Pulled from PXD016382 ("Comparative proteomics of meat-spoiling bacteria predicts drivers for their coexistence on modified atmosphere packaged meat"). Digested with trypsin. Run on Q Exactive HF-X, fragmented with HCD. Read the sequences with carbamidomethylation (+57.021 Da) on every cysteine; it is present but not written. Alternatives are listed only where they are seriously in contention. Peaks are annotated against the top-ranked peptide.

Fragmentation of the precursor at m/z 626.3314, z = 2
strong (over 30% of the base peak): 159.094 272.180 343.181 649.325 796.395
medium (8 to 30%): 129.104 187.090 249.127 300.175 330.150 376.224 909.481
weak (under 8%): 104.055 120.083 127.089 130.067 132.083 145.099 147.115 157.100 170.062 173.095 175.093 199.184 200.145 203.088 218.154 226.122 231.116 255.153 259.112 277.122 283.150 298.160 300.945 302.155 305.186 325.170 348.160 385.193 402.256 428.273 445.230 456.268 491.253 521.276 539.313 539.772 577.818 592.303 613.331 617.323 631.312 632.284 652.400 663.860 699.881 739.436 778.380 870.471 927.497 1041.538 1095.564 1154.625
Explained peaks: y1 at 147.115, y2 at 218.154, y3 at 305.186, y4 at 376.224, y5 at 491.253, y6 at 592.303, y7 at 649.325, y8 at 796.395, y9 at 909.481, y10 at 1095.564, b2 at 157.100, b3 at 343.181, b4 at 456.268, y7-H2O at 631.312, y8-H2O at 778.380, y10-NH3++ at 539.772, b3-H2O at 325.170, a2 at 129.104, a4 at 428.273, prec-H2O++ at 617.323, int. WI-CO at 272.180, int. WI at 300.175, imm F at 120.083, imm W at 159.094
Hits:
* GVWIFGTDASAK | very high
PTMs: none
Molecular formula: C58H86N14O17
Calculated monoisotopic mass: 1250.6295 Da
Mass error: +14.9 ppm
Cleavages seen: 10 of 11
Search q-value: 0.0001
Protein: 23S rRNA (Guanosine(2251)-2'-O)-methyltransferase RlmB (rlmB, A0A1D2KGZ7)
Taxon: Brochothrix thermosphacta
Neutral mass: 1250.648 Da
Likely also present: EFAMATALNGMSLHGGLR, charge 3, m/z 625.99; its peaks: b2 at 277.122, b3 at 348.160, y5 at 539.313, y6 at 652.400, y7 at 739.436, y8 at 870.471, y9 at 927.497, y10 at 1041.538, y11 at 1154.625